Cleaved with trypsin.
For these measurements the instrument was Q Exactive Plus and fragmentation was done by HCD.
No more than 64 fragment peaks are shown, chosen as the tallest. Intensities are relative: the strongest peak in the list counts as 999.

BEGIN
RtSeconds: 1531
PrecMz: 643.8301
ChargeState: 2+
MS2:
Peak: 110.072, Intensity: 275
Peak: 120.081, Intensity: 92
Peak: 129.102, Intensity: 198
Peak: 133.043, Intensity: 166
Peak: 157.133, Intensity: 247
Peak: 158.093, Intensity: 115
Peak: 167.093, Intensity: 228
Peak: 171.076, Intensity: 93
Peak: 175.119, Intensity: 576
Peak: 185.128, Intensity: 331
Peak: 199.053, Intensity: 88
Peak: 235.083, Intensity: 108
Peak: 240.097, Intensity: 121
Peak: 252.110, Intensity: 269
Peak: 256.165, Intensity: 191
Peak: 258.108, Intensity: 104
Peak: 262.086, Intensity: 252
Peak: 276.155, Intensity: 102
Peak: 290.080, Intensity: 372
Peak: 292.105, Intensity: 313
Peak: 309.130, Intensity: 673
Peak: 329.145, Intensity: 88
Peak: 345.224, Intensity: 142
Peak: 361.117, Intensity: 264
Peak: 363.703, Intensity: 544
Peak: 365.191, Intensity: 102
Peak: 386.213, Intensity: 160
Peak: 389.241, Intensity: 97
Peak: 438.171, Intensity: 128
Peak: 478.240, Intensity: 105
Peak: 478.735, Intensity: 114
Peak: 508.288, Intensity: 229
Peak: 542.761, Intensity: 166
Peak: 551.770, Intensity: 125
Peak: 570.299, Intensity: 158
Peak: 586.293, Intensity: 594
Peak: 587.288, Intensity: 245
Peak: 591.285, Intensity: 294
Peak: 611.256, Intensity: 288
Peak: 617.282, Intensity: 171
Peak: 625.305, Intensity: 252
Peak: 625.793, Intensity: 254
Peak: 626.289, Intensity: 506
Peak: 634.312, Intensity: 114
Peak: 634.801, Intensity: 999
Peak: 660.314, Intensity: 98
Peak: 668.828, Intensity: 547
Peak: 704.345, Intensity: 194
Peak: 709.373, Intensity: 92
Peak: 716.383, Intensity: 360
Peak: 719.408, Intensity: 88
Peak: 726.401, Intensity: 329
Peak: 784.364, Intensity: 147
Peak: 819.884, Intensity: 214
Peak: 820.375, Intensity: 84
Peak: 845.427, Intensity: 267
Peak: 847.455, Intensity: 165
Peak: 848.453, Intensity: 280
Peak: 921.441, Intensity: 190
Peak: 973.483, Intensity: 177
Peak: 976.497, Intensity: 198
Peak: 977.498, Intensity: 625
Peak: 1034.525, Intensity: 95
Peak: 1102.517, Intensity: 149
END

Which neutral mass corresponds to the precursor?
Computed: 1285.646 Da. Method: (m/z − 1.00728) × 2.

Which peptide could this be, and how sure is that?
LAEQEAHYAVR (0.99)

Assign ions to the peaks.
imm(H)	110.072
a2	157.133
y1-NH3	158.093
y1	175.119
b2	185.128
int AEQ	329.145
y3	345.224
y8-H2O 2+	478.240
y8-NH3 2+	478.735
y4	508.288
y9-H2O 2+	542.761
y9 2+	551.770
y10 2+	587.288
y6	716.383
y7	845.427
y8	973.483
y9	1102.517

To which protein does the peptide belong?
GTPase IMAP family member 4 (GIMAP4, Q9NUV9), residues 283 to 293.